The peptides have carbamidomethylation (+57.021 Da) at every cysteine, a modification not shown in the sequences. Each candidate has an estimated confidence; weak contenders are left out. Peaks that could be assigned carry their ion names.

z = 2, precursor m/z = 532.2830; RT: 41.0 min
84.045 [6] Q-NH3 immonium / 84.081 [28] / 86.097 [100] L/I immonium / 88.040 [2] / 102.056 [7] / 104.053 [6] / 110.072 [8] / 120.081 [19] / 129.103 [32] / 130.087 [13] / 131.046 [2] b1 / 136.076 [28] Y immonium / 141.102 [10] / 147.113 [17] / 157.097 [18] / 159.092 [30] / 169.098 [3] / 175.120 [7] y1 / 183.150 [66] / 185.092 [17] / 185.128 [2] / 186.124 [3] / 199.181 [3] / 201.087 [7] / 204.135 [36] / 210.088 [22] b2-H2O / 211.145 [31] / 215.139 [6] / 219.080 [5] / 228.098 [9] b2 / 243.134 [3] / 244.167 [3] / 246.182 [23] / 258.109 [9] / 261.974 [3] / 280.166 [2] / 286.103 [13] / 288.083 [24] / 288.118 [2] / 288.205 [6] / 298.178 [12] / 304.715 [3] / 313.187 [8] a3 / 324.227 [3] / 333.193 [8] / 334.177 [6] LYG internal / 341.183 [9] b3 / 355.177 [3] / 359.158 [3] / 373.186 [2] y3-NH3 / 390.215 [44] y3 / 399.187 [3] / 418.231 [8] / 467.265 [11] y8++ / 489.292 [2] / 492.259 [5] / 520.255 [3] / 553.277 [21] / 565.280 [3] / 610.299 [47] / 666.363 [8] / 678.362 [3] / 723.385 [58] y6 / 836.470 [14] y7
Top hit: [+43.0058]-SPLYGLQSR
Probability: 0.90
Next best: none close
Formula: C46H74N14O15
Theoretical neutral mass: 1062.5458 Da
Precursor error: +5.3 ppm
Explained intensity: 36%
Bonds covered: 5 of 8
Source protein: Transient receptor potential cation channel subfamily M member 5 (TRPM5, Q9NZQ8)
Residues: 691-699
Observed mass: 1062.551 Da

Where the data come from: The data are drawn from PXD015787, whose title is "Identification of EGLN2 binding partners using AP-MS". Sample: Homo sapiens. Sample conditions: material: cell lysate GST pull-down; extract: GST affinity purification, tryptic peptides. The proteins underwent trypsin digestion. For these measurements the instrument was Q Exactive and fragmentation was done by HCD.